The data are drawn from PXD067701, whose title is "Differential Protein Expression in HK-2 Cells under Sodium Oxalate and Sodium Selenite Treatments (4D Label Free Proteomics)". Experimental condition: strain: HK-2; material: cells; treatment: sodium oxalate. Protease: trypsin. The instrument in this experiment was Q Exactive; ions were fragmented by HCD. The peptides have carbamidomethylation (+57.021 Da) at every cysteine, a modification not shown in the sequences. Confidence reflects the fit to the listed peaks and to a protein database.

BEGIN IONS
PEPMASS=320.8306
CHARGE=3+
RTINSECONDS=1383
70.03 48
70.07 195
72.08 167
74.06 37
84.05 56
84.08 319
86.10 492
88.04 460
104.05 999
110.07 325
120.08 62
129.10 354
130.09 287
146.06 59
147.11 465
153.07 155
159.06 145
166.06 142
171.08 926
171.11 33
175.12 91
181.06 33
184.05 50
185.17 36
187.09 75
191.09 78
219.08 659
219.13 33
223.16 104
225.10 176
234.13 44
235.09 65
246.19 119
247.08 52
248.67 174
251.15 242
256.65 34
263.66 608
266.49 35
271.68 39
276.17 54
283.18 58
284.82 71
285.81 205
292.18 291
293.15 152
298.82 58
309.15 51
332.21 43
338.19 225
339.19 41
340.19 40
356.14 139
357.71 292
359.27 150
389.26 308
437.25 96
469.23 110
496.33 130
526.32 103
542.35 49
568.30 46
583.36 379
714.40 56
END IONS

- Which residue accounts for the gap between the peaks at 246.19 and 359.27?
  Here the gap is 113.08, a match for leucine or isoleucine (L/I) with its residue mass of 113.08.

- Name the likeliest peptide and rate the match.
  DMMSHLVK
Confidence: 0.98

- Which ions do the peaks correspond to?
  72.08 imm. V | 74.06 y1^2+ | 84.08 imm. K-NH3 | 86.10 imm. L/I | 88.04 a1 | 104.05 imm. M | 110.07 imm. H | 129.10 y1-H2O | 130.09 y1-NH3 | 147.11 y1 | 219.08 a2 | 223.16 internal-HL-CO | 225.10 internal-SH | 246.19 y2 | 247.08 b2 | 248.67 y4^2+ | 251.15 internal-HL | 283.18 y5-H2O^2+ | 292.18 y5^2+ | 356.14 internal-MSH | 357.71 y6^2+ | 359.27 y3 | 437.25 internal-SHLV | 496.33 y4 | 583.36 y5 | 714.40 y6

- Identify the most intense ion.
  Ion: imm. M. m/z: 104.05. Corresponds to the immonium ion of methionine.

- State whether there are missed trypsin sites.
  None were missed.